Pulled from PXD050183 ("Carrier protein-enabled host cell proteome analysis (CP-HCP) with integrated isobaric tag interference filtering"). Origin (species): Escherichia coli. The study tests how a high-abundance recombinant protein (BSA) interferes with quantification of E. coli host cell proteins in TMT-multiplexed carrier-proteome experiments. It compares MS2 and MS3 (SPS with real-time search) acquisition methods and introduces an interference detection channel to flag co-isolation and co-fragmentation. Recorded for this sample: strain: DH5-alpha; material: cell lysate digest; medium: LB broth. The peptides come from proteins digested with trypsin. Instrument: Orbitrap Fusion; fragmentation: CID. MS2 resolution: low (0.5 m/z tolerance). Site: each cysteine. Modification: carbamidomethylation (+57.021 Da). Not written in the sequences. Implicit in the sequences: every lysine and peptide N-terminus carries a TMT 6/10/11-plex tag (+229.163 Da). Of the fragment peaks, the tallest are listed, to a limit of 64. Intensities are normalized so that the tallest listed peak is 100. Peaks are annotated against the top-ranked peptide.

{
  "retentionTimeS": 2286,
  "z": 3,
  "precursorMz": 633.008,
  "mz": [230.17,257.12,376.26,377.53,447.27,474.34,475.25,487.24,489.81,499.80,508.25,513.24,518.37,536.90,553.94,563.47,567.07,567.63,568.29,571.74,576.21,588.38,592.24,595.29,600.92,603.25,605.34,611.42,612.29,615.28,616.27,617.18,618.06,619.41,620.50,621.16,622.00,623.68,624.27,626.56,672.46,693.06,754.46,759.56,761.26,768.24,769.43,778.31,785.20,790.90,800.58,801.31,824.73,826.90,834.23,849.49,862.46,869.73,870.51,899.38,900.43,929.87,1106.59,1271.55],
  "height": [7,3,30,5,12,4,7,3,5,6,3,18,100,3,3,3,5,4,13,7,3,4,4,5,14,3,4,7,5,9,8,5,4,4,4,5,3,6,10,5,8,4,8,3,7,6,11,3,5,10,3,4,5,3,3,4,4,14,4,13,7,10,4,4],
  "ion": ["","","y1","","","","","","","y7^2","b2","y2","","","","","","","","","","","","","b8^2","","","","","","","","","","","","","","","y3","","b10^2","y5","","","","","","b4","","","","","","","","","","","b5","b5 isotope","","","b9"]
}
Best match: YDYNNPFGALHK
Estimated confidence: 0.99
Could also be: nothing close
Intensity explained: 23%
Bond coverage: 8 of 11
Protein match: Hydrogenase-2 operon protein HybA (hybA, P0AAJ9)
Protein's organism: Escherichia coli
Observed mass: 1896.002 Da